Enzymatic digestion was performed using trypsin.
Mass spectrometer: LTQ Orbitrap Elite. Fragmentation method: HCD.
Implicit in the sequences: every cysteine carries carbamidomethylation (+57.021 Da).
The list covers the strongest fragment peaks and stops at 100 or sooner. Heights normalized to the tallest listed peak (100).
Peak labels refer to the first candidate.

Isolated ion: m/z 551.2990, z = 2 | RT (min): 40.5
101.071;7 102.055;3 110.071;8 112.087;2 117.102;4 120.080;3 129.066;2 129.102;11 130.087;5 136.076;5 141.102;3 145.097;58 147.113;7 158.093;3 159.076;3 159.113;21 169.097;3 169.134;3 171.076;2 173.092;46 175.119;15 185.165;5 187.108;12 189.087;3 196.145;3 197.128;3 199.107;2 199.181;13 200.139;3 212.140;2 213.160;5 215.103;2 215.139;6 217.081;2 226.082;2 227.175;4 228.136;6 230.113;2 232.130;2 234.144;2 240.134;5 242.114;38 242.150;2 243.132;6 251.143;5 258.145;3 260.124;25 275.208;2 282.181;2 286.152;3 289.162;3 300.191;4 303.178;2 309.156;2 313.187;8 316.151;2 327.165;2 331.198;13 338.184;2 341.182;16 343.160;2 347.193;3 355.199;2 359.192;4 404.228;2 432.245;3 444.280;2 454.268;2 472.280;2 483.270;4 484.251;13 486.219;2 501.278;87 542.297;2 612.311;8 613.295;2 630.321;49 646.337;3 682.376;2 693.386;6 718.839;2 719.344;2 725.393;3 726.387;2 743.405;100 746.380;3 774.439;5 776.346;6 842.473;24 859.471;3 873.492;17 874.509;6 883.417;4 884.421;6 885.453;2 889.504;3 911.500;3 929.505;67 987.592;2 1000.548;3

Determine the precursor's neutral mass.
1100.583 Da, calculated as (m/z − 1.00728) × 2.

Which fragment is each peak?
  175.119 y1
  303.178 y2
  404.228 y3
  501.278 y4
  630.321 y5
  743.405 y6
  842.473 y7
  929.505 y8
  1000.548 y9
  173.092 b2
  260.124 b3
  359.192 b4
  472.280 b5
  158.093 y1-NH3
  286.152 y2-NH3
  483.270 y4-H2O
  484.251 y4-NH3
  612.311 y5-H2O
  613.295 y5-NH3
  725.393 y6-H2O
  911.500 y8-H2O
  242.114 b3-H2O
  341.182 b4-H2O
  454.268 b5-H2O
  145.097 a2
  232.130 a3
  331.198 a4
  444.280 a5
  542.297 p-H2O++
  159.076 AS internal
  159.113 SV-CO internal
  169.097 SV-H2O internal
  185.165 VL-CO internal
  187.108 SV internal
  199.107 PT internal
  213.160 VL internal
  215.139 LE-CO internal
  230.113 TQ internal
  240.134 ASV-H2O internal
  243.132 LE internal
  258.145 ASV internal
  282.181 SVL-H2O internal
  300.191 SVL internal
  309.156 PTQ-H2O internal
  327.165 PTQ internal
  101.071 imm(Q)
  102.055 imm(E)
  112.087 imm(R-NH3)

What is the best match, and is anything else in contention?
TASVLEPTQR (prob. 0.99)